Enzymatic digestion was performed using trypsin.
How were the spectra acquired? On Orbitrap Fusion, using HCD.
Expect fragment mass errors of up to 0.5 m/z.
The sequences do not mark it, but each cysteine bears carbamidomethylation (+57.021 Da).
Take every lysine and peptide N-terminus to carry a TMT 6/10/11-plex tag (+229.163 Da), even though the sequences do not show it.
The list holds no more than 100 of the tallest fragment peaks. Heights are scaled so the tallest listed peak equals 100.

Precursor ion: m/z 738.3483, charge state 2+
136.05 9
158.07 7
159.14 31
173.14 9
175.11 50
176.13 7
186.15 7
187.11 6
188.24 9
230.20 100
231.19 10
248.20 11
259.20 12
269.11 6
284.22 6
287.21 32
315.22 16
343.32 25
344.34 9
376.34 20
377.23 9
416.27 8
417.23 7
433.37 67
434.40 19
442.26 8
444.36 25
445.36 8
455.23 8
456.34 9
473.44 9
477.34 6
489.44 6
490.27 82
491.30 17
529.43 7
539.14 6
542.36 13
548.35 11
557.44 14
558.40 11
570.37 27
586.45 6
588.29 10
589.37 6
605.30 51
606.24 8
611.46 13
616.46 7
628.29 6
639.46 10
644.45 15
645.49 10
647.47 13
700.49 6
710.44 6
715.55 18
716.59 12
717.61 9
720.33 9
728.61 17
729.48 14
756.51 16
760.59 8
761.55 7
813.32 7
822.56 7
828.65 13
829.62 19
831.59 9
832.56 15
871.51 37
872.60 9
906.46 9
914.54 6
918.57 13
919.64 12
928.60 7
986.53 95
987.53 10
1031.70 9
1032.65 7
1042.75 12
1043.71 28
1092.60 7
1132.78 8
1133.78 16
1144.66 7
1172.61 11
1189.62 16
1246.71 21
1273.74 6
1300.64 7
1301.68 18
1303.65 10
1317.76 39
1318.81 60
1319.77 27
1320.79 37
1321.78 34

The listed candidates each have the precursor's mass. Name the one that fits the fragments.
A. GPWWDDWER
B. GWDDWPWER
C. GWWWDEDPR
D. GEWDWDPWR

GPWWDDWER, listed as A.

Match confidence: firm
Peak annotations:
175.11 y1+
490.27 y3+
605.30 y4+
720.33 y5+
906.46 y6+
1092.60 y7+
1189.62 y8+
287.21 b1+
570.37 b3+
756.51 b4+
871.51 b5+
986.53 b6+
1172.61 b7+
1301.68 b8+
158.07 y1-NH3+
588.29 y4-NH3+
259.20 a1+
542.36 a3+
1144.66 a7+
159.14 imm(W)
491.30 y3+ M+1
606.24 y4+ M+1
872.60 b5+ M+1
987.53 b6+ M+1